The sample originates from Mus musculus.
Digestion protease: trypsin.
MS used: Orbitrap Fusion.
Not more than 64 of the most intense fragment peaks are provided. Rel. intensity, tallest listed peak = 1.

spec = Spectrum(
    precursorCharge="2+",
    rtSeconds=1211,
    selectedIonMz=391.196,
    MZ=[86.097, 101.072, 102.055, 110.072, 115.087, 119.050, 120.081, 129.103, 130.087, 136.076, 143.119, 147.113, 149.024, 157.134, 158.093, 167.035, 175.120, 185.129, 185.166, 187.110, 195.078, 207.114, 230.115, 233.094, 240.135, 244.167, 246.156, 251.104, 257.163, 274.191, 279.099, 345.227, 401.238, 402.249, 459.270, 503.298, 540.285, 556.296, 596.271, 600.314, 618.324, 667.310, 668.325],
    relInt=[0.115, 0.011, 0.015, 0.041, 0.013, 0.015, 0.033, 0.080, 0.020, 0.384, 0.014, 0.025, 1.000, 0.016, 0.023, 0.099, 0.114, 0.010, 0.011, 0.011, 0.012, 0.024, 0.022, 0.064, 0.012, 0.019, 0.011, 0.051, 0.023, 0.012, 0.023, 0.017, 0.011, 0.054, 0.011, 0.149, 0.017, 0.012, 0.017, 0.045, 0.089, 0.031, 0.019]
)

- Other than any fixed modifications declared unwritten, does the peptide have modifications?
  No, there is none to report.

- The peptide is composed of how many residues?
  The peptide is 7 residues long.

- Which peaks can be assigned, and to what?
  175.120: y(1), 274.191: y(2), 345.227: y(3), 402.249: y(4), 503.298: y(5), 618.324: y(6), 279.099: b(2), 158.093: y(1)-NH3, 257.163: y(2)-NH3, 600.314: y(6)-H2O, 251.104: a(2), 230.115: int(TGA), 136.076: immonium Y

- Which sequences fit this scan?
  YDTGAVR (almost certain, 99%)

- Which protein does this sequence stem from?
  E3 SUMO-protein ligase RanBP2 (Ranbp2, Q9ERU9), residues 422 to 428.